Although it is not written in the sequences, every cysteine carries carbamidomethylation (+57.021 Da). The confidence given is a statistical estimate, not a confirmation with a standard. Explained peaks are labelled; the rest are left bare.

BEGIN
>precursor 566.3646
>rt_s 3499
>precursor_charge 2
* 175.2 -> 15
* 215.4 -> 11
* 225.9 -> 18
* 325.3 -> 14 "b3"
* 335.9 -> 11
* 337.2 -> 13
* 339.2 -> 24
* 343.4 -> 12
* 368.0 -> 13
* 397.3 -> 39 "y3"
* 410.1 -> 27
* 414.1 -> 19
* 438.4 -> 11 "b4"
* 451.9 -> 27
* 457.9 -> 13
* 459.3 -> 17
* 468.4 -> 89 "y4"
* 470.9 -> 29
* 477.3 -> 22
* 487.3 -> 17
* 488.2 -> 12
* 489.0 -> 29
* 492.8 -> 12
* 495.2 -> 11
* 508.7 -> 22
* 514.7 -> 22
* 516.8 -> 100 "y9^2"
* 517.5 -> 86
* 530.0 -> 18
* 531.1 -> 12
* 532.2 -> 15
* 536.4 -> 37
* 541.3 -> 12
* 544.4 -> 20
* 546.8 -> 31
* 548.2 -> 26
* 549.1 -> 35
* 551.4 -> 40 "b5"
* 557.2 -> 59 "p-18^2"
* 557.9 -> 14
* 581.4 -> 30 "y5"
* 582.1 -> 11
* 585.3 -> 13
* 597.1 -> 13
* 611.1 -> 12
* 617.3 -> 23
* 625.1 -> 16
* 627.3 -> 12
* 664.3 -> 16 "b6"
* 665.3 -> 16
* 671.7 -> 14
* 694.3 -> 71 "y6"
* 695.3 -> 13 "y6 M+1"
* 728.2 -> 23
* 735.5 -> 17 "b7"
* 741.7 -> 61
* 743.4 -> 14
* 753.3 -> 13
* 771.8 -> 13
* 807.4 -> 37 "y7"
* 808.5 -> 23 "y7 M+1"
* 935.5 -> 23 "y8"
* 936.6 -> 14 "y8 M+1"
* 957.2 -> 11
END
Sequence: VPQLLIAPFK[+6.0201]
How sure: 99%
Calculated monoisotopic mass: 1130.7159 Da; Explained intensity: 38%; Protein match: Prolyl 4-hydroxylase subunit alpha-2 (P4ha2, Q60716); Location: 321-330; Residues whose order the peaks leave open: P8-K10

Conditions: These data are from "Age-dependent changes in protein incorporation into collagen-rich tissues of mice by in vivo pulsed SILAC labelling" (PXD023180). Species of origin: Mus musculus. Bone/cartilage: DTT/IAA, 4 M GuHCl, trypsin; plasma and cryomilled skin: urea/SDS extraction, methanol/chloroform precipitation, trypsin; C18 SPE. Nano-LC (50 cm EASY-Spray, 60 min gradient) on Orbitrap Fusion Lumos or Q Exactive HF. Recorded for this sample: treatment: pulsed SILAC heavy lysine diet. The peptides come from proteins digested with trypsin. Fragmentation was carried out by CID. Fragment m/z values are accurate only to about 0.5.